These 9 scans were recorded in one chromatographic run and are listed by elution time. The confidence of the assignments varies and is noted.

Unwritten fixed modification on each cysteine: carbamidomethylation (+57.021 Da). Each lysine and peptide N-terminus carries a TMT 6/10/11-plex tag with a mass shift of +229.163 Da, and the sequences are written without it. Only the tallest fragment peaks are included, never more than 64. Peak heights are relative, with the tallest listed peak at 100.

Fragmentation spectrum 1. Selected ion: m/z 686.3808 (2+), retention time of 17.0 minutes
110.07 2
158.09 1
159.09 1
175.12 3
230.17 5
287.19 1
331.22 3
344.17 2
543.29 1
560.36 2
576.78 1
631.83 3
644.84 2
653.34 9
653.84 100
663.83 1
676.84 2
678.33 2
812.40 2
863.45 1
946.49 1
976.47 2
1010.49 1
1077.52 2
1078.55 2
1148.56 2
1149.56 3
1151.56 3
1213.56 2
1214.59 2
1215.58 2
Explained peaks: 230.17 (cleaved tag), 287.19 (b1), 543.29 (y8++), 560.36 (y3), 812.40 (b6)
Sequence: GPPESDSPK
Posterior probability: 0.90

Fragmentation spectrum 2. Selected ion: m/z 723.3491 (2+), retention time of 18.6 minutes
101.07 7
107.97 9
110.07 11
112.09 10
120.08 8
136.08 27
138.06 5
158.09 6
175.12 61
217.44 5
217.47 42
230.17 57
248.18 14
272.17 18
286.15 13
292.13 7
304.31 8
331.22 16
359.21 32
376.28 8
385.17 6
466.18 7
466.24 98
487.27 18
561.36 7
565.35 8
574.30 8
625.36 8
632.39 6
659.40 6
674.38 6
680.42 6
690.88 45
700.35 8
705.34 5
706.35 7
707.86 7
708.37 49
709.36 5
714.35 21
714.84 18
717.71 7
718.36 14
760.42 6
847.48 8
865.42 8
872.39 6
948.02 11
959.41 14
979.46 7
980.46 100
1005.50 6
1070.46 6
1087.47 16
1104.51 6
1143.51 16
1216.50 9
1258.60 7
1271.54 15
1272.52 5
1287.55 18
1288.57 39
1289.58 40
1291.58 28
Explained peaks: 101.07 (Q immonium), 112.09 (R-NH3 immonium), 120.08 (F immonium), 136.08 (Y immonium), 158.09 (y1-NH3), 175.12 (y1), 230.17 (cleaved tag), 286.15 (y2-NH3), 292.13 (internal YQ), 331.22 (a1), 359.21 (b1), 466.24 (y3), 487.27 (b2), 574.30 (b3), 700.35 (b5-H2O), 714.35 (precursor-H2O++), 714.84 (precursor-NH3++), 718.36 (b5), 865.42 (b6), 872.39 (y7), 959.41 (y8), 980.46 (b7), 1070.46 (y9-NH3), 1087.47 (y9), 1143.51 (b8)
Sequence: EQSGSFDYQR
Posterior probability: 0.99

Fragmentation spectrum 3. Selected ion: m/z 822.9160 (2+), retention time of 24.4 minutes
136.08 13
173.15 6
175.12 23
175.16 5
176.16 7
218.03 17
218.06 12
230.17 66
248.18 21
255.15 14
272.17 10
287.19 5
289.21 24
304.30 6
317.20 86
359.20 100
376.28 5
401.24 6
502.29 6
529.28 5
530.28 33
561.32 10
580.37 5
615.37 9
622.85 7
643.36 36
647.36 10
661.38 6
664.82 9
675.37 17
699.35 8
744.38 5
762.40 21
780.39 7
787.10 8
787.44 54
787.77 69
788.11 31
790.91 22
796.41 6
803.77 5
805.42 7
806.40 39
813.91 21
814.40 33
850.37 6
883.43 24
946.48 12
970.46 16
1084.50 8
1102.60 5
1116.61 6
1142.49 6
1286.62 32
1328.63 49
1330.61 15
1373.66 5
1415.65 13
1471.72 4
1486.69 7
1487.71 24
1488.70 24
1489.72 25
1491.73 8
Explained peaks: 175.12 (y1), 230.17 (cleaved tag), 255.15 (y2-NH3), 272.17 (y2), 289.21 (a1), 317.20 (b1), 359.20 (y3), 561.32 (b3), 664.82 (y12++), 675.37 (b4), 699.35 (y6), 762.40 (b5), 813.91 (precursor-H2O++), 814.40 (precursor-NH3++), 883.43 (y8), 946.48 (b7), 970.46 (y9), 1084.50 (y10), 1286.62 (b10), 1328.63 (y12), 1373.66 (b11)
Sequence: SPFNSPSPQDSPR
Posterior probability: 0.99

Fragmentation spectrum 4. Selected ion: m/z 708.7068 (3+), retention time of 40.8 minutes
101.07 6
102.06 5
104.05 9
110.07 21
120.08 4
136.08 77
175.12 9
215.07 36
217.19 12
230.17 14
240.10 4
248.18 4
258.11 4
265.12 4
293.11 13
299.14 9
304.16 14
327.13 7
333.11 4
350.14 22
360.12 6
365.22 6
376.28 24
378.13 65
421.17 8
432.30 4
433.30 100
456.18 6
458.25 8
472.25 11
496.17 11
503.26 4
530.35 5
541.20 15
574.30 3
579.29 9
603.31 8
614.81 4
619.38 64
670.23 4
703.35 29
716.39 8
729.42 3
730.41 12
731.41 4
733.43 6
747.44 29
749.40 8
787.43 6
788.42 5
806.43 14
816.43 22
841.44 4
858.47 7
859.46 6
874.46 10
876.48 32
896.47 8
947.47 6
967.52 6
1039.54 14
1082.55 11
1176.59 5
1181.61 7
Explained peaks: 110.07 (H immonium), 120.08 (F immonium), 136.08 (Y immonium), 175.12 (y1), 230.17 (cleaved tag), 350.14 (internal DAY), 472.25 (b7++), 579.29 (b9++), 614.81 (b10++), 716.39 (y7-NH3), 733.43 (y7), 749.40 (b5), 788.42 (b6-H2O), 806.43 (b6), 967.52 (y9), 1082.55 (y10), 1181.61 (y11)
Sequence: FSVADGHVDAYSTSAVLR
Posterior probability: 0.90
Probably co-isolated: ASDAEIMSSQSALALDER (3+, m/z 708.36): 304.16 (y2), 503.26 (b3), 574.30 (b4), 603.31 (y5), 703.35 (b5), 787.43 (y7), 816.43 (b6), 874.46 (y8), 947.47 (b7), 1176.59 (y11)

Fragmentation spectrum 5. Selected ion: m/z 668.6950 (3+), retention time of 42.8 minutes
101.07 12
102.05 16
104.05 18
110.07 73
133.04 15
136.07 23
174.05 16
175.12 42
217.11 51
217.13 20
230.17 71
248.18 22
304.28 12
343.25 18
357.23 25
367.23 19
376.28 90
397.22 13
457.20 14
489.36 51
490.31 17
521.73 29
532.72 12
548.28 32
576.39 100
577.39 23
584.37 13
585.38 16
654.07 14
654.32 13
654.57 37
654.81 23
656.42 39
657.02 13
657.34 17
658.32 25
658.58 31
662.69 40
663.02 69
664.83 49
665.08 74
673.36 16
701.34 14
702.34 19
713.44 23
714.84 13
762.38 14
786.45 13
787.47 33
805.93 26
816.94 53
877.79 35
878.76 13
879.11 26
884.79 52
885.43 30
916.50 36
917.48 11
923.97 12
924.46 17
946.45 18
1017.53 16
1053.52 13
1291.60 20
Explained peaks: 102.05 (E immonium), 104.05 (M immonium), 110.07 (H immonium), 133.04 (C(cam) immonium), 230.17 (cleaved tag), 343.25 (b1), 357.23 (y4++), 376.28 (y1), 489.36 (y2), 576.39 (y3), 585.38 (b3), 656.42 (b4), 662.69 (precursor-H2O+++), 663.02 (precursor-NH3+++), 701.34 (y10-H2O++), 713.44 (y4), 714.84 (b10++), 787.47 (b5), 916.50 (b6), 1291.60 (b9)
Sequence: LLEAMETCNHSLK
Posterior probability: 0.99

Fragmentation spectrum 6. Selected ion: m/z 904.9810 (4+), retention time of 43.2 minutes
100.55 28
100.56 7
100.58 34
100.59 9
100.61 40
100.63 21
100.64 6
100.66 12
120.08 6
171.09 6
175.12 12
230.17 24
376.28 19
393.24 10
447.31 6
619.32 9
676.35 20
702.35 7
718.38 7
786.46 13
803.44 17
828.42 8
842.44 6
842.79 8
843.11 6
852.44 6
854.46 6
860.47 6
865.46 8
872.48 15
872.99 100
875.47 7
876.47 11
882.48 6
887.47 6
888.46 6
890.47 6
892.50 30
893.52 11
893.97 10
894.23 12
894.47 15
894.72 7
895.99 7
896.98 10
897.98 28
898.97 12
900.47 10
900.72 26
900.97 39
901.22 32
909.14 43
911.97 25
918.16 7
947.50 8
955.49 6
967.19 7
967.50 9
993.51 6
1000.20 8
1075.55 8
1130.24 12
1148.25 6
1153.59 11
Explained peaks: 120.08 (F immonium), 175.12 (y1), 230.17 (cleaved tag), 393.24 (b1), 619.32 (y6), 718.38 (y7), 842.44 (y18+++), 854.46 (b11++), 865.46 (y8), 875.47 (b17+++), 892.50 (b6), 897.98 (y14++), 900.47 (precursor-H2O++++), 900.72 (precursor-NH3++++), 900.97 (precursor-NH3++++ isotope), 901.22 (precursor-NH3++++ 2nd isotope), 909.14 (y20+++), 911.97 (b12++), 918.16 (b18+++), 947.50 (y21+++), 955.49 (y15++), 967.19 (b19+++), 993.51 (y9), 1000.20 (b20+++), 1075.55 (y25+++), 1148.25 (b25+++)
Sequence: YTALVDAEEKEDVKNCAQFVTGSQAR
Posterior probability: 0.90

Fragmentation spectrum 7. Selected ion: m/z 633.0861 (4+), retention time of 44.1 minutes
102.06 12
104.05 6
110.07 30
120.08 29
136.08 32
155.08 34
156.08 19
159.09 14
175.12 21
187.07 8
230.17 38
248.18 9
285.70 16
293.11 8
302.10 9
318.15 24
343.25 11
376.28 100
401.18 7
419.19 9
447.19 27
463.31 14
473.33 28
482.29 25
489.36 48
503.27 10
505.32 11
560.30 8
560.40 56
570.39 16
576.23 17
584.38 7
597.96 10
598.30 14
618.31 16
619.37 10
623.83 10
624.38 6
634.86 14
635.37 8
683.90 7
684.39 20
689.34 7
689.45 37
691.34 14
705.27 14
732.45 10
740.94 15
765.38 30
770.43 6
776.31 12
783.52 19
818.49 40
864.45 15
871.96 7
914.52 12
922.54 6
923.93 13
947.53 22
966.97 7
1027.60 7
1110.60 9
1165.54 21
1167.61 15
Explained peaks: 102.06 (E immonium), 159.09 (W immonium), 230.17 (cleaved tag), 285.70 (y3++), 376.28 (y1), 473.33 (y2), 503.27 (b3), 570.39 (y3), 689.34 (b4), 770.43 (y11++), 923.93 (b14++)
Sequence: SADWVSDWSSRPENIPPK
Posterior probability: 0.90

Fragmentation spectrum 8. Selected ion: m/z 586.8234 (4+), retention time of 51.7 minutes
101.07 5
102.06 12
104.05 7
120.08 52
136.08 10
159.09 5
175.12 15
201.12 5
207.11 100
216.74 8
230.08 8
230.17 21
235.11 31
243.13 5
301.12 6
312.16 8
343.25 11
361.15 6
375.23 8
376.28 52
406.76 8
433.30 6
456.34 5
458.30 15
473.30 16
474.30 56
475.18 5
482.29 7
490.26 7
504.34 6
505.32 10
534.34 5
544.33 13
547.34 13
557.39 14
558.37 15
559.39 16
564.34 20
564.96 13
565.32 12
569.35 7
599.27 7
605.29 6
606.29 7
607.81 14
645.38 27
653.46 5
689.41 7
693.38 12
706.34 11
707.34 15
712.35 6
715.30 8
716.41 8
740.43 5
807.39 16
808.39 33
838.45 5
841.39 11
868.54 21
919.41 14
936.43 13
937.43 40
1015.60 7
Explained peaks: 102.06 (E immonium), 104.05 (M immonium), 120.08 (F immonium), 230.17 (cleaved tag), 376.28 (y1), 505.32 (y2), 716.41 (b5), 838.45 (y5)
Sequence: ANVMALVAVAEHAGEFEK
Posterior probability: 0.50
Other contenders: HLM(+15.99)LPDFDLLEDIGNK - 0.05; something unlisted - 0.45

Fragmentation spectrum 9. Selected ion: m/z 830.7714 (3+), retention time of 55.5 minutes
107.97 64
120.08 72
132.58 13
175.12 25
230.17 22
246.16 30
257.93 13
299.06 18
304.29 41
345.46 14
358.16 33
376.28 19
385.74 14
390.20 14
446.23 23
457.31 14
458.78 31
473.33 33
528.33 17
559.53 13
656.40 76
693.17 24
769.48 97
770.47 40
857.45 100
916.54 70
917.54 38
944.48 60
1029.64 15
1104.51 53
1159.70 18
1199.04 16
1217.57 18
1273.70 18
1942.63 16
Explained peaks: 120.08 (F immonium), 175.12 (y1), 230.17 (cleaved tag), 246.16 (y2), 446.23 (y4), 528.33 (b3), 656.40 (b4), 769.48 (b5), 857.45 (y8), 916.54 (b6), 944.48 (y9), 1029.64 (b7), 1104.51 (y10), 1217.57 (y11), 1273.70 (b9)
Sequence: NLAQIFLEDLCSPSQVAEAR
Posterior probability: 0.99

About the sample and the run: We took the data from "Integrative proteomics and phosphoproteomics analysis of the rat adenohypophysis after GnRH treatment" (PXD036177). This sample is of Rattus norvegicus origin. Experimental condition: material: adenohypophysis; multiplexed conditions: negative control and GnRH (gonadorelin) treated. The protease used was trypsin. Acquisition details: instrument Q Exactive HF, fragmentation HCD.